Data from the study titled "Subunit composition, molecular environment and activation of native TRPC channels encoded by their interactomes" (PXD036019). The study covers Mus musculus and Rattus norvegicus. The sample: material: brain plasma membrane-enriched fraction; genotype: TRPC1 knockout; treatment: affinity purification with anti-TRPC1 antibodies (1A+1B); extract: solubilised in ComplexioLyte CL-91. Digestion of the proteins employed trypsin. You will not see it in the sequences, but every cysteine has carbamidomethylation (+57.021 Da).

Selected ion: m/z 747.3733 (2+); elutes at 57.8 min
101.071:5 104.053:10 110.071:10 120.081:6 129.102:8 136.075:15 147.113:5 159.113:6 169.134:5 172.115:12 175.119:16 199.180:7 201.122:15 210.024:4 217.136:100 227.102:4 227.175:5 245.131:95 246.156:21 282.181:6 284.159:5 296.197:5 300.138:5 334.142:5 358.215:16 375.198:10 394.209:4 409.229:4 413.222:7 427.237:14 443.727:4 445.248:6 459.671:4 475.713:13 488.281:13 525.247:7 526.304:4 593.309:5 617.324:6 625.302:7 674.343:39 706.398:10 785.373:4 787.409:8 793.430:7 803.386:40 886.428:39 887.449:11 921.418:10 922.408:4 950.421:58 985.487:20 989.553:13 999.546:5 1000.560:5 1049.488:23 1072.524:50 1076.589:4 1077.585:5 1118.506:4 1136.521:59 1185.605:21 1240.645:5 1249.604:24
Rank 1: MLLSVM[Oxidation]EGELEAR 0.99
Modified residues: oxidation on M6 | Error: +3.7 ppm | Bonds covered: 11 of 12 | Residues whose order the peaks leave open: M1-L2
Peaks accounted for:
104.053,imm M
175.119,y(1)
199.180,int(LL-28)
201.122,int(LS)
217.136,a(2)
227.175,int(LL)
245.131,b(2)
246.156,y(2)
334.142,int(SVM[Oxidation])
358.215,b(3)
375.198,y(3)
427.237,b(4)-18
445.248,b(4)
475.713,y(8)^2+
488.281,y(4)
525.247,y(9)^2+
526.304,b(5)-18
593.309,y(11)-64^2+
617.324,y(5)
625.302,y(11)^2+
674.343,y(6)
785.373,y(7)-18
803.386,y(7)
886.428,y(8)-64
950.421,y(8)
985.487,y(9)-64
1049.488,y(9)
1072.524,y(10)-64
1118.506,y(10)-18
1136.521,y(10)
1185.605,y(11)-64
1249.604,y(11)